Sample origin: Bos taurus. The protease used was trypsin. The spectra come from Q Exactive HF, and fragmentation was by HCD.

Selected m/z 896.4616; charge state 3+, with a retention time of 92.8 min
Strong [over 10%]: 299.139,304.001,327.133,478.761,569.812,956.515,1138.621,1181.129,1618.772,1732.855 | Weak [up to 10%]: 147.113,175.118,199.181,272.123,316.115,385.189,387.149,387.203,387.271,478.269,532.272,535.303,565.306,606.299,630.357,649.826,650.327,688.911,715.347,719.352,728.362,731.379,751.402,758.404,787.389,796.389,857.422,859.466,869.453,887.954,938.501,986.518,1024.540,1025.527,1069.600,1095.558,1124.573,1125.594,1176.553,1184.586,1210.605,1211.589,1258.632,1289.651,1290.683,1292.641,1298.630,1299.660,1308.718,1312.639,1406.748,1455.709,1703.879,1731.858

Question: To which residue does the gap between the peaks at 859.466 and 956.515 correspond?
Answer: Observed 97.049, residue mass 97.053, matched to proline (P).

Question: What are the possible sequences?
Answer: YYLTDVDRIATSGYLPTQQDVLR (confidence 99%)

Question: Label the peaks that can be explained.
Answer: 175.118 -> y1, 299.139 -> a2, 327.133 -> b2, 387.271 -> y3, 478.761 -> y8^2, 535.303 -> y9^2, 630.357 -> y5, 719.352 -> b13-H2O^2, 728.362 -> b13^2, 857.422 -> b15-H2O^2, 859.466 -> y7, 938.501 -> y8-H2O, 956.515 -> y8, 1069.600 -> y9, 1124.573 -> y20^2, 1181.129 -> y21^2, 1210.605 -> b10, 1455.709 -> b13, 1618.772 -> b14, 1731.858 -> b15, 1732.855 -> b15 isotope

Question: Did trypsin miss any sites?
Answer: The peptide has 1, after R8.